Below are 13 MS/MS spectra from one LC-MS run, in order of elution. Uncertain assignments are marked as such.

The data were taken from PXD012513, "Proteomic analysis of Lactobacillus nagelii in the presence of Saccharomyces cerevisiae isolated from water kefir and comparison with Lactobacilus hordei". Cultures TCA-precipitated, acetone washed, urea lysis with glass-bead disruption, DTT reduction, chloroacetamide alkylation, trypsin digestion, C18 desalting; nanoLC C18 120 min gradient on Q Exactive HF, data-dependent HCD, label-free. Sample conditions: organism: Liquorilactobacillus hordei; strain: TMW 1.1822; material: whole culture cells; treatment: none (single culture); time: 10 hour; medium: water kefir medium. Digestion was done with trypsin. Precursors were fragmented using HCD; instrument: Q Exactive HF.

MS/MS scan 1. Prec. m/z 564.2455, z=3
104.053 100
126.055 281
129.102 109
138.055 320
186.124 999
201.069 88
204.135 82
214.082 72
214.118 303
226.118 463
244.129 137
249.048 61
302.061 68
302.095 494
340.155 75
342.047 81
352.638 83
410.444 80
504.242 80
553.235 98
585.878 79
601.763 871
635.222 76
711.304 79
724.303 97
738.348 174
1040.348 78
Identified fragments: [(204.135, "y2"), (504.242, "y6"), (738.348, "y8"), (553.235, "y11 2+"), (601.763, "y12 2+"), (724.303, "y14 2+"), (244.129, "b3"), (129.102, "y1-H2O"), (186.124, "y2-H2O"), (226.118, "b3-H2O"), (104.053, "imm M")]
Possible peptides: {"GSVMNPN[Deamidated]DHPHGGGEGK": "good, 85%"}
Monoisotopic mass: 1689.7165 Da | Intensity explained: 58%

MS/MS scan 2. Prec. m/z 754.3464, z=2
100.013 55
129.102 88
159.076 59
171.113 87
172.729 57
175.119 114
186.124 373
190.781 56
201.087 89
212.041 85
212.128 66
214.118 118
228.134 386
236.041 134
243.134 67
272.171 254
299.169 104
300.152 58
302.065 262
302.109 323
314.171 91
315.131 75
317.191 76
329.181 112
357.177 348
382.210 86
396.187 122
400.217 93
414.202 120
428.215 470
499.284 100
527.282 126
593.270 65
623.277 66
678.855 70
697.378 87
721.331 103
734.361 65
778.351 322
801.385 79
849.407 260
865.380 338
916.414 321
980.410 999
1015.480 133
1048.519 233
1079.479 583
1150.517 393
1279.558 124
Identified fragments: [(175.119, "y1"), (317.191, "y3"), (593.270, "y5"), (721.331, "y6"), (778.351, "y7"), (865.380, "y8"), (980.410, "y9"), (1079.479, "y10"), (1150.517, "y11"), (1279.558, "y12"), (228.134, "b3"), (357.177, "b4"), (428.215, "b5"), (527.282, "b6"), (801.385, "y8-CH4SO"), (916.414, "y9-CH4SO"), (1015.480, "y10-CH4SO"), (329.181, "a4"), (400.217, "a5"), (499.284, "a6"), (171.113, "internal GI"), (201.087, "internal EA"), (243.134, "internal IE"), (314.171, "internal IEA")]
Possible peptides: {"GGIEAVDSGQM[Oxidation]EAAR via the M+1 peak": "firm, 99%"}
Monoisotopic mass: 1505.6780 Da | Intensity explained: 63% | Source protein: Glutamine ABC transporter substrate-binding protein (BSQ49_09245, A0A3S6QVP1) | Protein's organism: Liquorilactobacillus hordei

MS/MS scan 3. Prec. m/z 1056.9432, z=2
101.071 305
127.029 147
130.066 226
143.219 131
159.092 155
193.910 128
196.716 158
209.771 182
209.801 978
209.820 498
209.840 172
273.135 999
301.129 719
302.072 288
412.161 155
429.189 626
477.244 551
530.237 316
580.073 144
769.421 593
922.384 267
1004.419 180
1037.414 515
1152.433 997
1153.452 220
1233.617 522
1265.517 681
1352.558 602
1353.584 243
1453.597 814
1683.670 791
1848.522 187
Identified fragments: [(477.244, "y4"), (922.384, "y8"), (1037.414, "y9"), (1152.433, "y10"), (1265.517, "y11"), (1352.558, "y12"), (1453.597, "y13"), (1683.670, "y15"), (301.129, "b2"), (429.189, "b3"), (530.237, "b4"), (412.161, "b3-NH3"), (273.135, "a2"), (101.071, "imm Q"), (159.092, "imm W")]
Possible peptides: {"NWQTETSLDDNTDDSTNR via the M+1 peak": "firm, 99%"}
Monoisotopic mass: 2110.8675 Da | Intensity explained: 63% | Source protein: Uncharacterized protein (BSQ49_02050, A0A3Q8CX26) | Protein's organism: Liquorilactobacillus hordei

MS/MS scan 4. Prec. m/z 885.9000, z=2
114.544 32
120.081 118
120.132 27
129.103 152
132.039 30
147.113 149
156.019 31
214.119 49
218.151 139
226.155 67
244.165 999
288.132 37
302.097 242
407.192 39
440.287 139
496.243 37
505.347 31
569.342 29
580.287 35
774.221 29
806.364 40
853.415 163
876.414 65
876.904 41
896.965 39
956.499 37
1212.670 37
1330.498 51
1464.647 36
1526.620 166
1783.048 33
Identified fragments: [(147.113, "y1"), (244.165, "y2"), (440.287, "y4"), (1464.647, "y12"), (806.364, "y13 2+"), (407.192, "b4"), (1330.498, "b11"), (1526.620, "b13"), (129.103, "y1-H2O"), (226.155, "y2-H2O"), (288.132, "b3-H2O"), (120.081, "imm F")]
Possible peptides: {"GTFTMTM[Oxidation]DHYEPVPK via the M+1 peak": "tentative, 60%", "GTFTM[Oxidation]TMDHYEPVPK via the M+1 peak": "speculative, 30%"}

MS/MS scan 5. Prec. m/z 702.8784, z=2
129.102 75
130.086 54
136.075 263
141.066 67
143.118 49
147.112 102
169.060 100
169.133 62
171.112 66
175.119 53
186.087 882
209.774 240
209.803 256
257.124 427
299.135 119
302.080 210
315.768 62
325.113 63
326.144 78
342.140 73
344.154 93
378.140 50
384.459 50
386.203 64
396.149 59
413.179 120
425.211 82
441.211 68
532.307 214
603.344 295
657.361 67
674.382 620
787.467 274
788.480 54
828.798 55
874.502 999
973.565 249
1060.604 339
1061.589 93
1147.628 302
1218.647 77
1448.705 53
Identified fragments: [(147.112, "y1"), (532.307, "y5"), (603.344, "y6"), (674.382, "y7"), (787.467, "y8"), (874.502, "y9"), (973.565, "y10"), (1060.604, "y11"), (1147.628, "y12"), (186.087, "b2"), (257.124, "b3"), (344.154, "b4"), (129.102, "y1-H2O"), (130.086, "y1-NH3"), (657.361, "y7-NH3"), (169.060, "b2-NH3"), (326.144, "b4-H2O"), (413.179, "b5-H2O"), (386.203, "internal ASNL")]
Possible peptides: {"ANASSVSIAASNLAK via the M+1 peak": "firm, 99%"}
Monoisotopic mass: 1402.7416 Da | Intensity explained: 71% | Source protein: Peptidoglycan hydrolase (BSQ49_00575, A0A3Q8C8C3) | Protein's organism: Liquorilactobacillus hordei

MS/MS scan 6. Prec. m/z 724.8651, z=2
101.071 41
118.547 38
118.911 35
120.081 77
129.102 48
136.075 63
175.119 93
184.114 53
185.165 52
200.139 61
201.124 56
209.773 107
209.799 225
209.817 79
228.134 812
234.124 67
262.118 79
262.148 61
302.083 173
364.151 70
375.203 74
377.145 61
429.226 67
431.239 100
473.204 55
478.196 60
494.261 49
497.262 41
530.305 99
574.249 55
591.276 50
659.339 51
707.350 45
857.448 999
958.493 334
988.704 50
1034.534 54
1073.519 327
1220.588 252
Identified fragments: [(175.119, "y1"), (431.239, "y3"), (530.305, "y4"), (659.339, "y5"), (857.448, "y7"), (429.226, "y7 2+"), (958.493, "y8"), (1073.519, "y9"), (1220.588, "y10"), (228.134, "b2"), (375.203, "b3"), (591.276, "b5"), (473.204, "b4-NH3"), (574.249, "b5-NH3"), (200.139, "a2"), (234.124, "internal NF-CO"), (262.118, "internal NF"), (364.151, "internal FDT"), (377.145, "internal NFD"), (478.196, "internal NFDT"), (101.071, "imm Q"), (120.081, "imm F")]
Possible peptides: {"INFDTPTEVQQR via the M+1 peak": "firm, 99%"}
Monoisotopic mass: 1446.7103 Da | Intensity explained: 76% | Source protein: DEAD-box ATP-dependent RNA helicase CshB (cshB, A0A3S6QNE5) | Protein's organism: Liquorilactobacillus hordei

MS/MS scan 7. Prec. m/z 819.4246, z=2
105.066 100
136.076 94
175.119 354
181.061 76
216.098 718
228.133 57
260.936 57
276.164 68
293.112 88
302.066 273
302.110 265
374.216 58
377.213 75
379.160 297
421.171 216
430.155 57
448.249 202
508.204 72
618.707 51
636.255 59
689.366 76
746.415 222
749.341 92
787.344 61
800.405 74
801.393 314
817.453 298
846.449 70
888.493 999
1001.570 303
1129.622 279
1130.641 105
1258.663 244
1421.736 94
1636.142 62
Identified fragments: [(175.119, "y1"), (276.164, "y2"), (377.213, "y3"), (448.249, "y4"), (746.415, "y7"), (817.453, "y8"), (888.493, "y9"), (1001.570, "y10"), (1129.622, "y11"), (1258.663, "y12"), (1421.736, "y13"), (216.098, "b2"), (379.160, "b3"), (508.204, "b4"), (636.255, "b5"), (749.341, "b6"), (293.112, "internal YE"), (421.171, "internal QYE"), (136.076, "imm Y")]
Possible peptides: {"SQYEQIAANALATTR via the M+1 peak": "good, 90%"}
Monoisotopic mass: 1635.8216 Da | Intensity explained: 73% | Source protein: Glutamine--fructose-6-phosphate aminotransferase [isomerizing] (glmS, A0A3S6QRI9) | Protein's organism: Liquorilactobacillus hordei

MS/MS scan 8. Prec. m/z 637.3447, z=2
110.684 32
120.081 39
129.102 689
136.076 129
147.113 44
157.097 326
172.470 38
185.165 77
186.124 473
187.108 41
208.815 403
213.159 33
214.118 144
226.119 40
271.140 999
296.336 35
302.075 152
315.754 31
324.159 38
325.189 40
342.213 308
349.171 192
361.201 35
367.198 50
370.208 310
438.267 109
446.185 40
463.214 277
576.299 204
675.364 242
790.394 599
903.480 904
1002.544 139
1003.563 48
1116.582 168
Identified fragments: [(147.113, "y1"), (349.171, "y3"), (463.214, "y4"), (576.299, "y5"), (675.364, "y6"), (790.394, "y7"), (903.480, "y8"), (1002.544, "y9"), (1116.582, "y10"), (157.097, "b2"), (271.140, "b3"), (370.208, "b4"), (446.185, "y4-NH3"), (129.102, "a2"), (342.213, "a4"), (185.165, "internal VL-CO"), (186.124, "internal VN-CO"), (213.159, "internal VL"), (214.118, "internal VN")]
Possible peptides: {"GVNVLDVINSDK via the M+1 peak": "firm, 99%"}
Monoisotopic mass: 1271.6721 Da | Intensity explained: 83% | Source protein: Large ribosomal subunit protein uL4 (rplD, A0A3Q8CC56) | Protein's organism: Liquorilactobacillus hordei

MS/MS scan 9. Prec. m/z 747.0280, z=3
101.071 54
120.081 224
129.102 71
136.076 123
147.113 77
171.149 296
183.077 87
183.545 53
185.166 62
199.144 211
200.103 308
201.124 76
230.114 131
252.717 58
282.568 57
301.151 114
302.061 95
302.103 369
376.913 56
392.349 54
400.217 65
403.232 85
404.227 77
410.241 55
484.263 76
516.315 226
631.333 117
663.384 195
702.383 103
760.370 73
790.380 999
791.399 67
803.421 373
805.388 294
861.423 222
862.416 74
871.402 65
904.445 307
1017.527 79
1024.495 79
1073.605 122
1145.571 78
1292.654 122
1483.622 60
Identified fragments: [(484.263, "y4"), (631.333, "y5"), (760.370, "y6"), (861.423, "y7"), (1024.495, "y8"), (790.380, "y13 2+"), (199.144, "b2"), (410.241, "b4-H2O"), (171.149, "a2"), (301.151, "internal TQA"), (400.217, "internal VTQA"), (101.071, "imm Q"), (120.081, "imm F"), (136.076, "imm Y")]
Possible peptides: {"VVTQAC[Carbamidomethyl]PPDVFYTEFTHAR via the M+1 peak": "good, 90%"}
Monoisotopic mass: 2237.0575 Da | Intensity explained: 41% | Source protein: tRNA-dihydrouridine synthase (BSQ49_09015, A0A3Q8CMD3) | Protein's organism: Liquorilactobacillus hordei

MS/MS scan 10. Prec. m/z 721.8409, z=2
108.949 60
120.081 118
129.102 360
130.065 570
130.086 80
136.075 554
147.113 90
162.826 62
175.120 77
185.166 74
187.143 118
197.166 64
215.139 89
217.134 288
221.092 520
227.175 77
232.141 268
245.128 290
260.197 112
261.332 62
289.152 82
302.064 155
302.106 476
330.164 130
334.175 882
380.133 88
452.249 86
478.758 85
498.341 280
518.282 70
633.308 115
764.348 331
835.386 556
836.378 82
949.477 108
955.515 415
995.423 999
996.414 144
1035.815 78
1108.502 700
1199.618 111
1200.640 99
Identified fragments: [(147.113, "y1"), (260.197, "y2"), (518.282, "y4"), (633.308, "y5"), (764.348, "y6"), (835.386, "y7"), (995.423, "y8"), (1108.502, "y9"), (221.092, "b2"), (334.175, "b3"), (129.102, "y1-H2O"), (130.086, "y1-NH3"), (227.175, "internal IL"), (136.075, "imm Y")]
Possible peptides: {"YGILC[Carbamidomethyl]AMDEEIK via the M+1 peak": "firm, 99%"}
Monoisotopic mass: 1440.6629 Da | Intensity explained: 54% | Source protein: adenosylhomocysteine nucleosidase (BSQ49_07420, A0A3Q8CDL0) | Protein's organism: Liquorilactobacillus hordei

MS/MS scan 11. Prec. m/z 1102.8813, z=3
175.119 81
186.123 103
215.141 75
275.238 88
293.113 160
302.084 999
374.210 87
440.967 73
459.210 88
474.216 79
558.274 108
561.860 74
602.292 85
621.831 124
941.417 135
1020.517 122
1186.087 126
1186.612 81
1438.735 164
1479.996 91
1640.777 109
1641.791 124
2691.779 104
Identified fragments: [(175.119, "y1"), (621.831, "y10 2+"), (1438.735, "y12"), (1020.517, "y17 2+"), (1186.087, "y20 2+"), (293.113, "b2"), (459.210, "internal ELDT"), (602.292, "internal PQNYV")]
Possible peptides: {"YELDTAELTMVPQNYVPVPEDKVEQLER via the M+1 peak": "tentative, 60%"}

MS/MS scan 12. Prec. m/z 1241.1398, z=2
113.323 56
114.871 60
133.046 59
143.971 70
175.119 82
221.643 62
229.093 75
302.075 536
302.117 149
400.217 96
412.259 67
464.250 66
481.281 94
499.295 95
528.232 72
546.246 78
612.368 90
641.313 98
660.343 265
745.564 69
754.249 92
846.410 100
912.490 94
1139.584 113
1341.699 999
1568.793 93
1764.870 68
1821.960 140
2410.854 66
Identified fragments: [(175.119, "y1"), (660.343, "y6"), (846.410, "y7"), (1341.699, "y12"), (1568.793, "y14"), (1821.960, "y17"), (546.246, "b5"), (1139.584, "b11"), (528.232, "b5-H2O"), (641.313, "b6-H2O")]
Possible peptides: {"IESDTIGPVNIPVDALWGAQTQR via the M+1 peak": "good, 90%"}
Monoisotopic mass: 2479.2707 Da | Intensity explained: 51% | Source protein: Fumarate hydratase class II (fumC, A0A3S6QLR6) | Protein's organism: Liquorilactobacillus hordei

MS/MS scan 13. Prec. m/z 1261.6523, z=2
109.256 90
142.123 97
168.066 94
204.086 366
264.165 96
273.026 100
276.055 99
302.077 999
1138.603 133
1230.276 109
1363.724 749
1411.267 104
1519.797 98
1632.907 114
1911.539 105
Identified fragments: [(1138.603, "y10"), (1363.724, "y12"), (1519.797, "y14"), (1632.907, "y15")]
Possible peptides: {"WSSQSALELGVPQSLITESVYAR via the M+1 peak": "tentative, 60%"}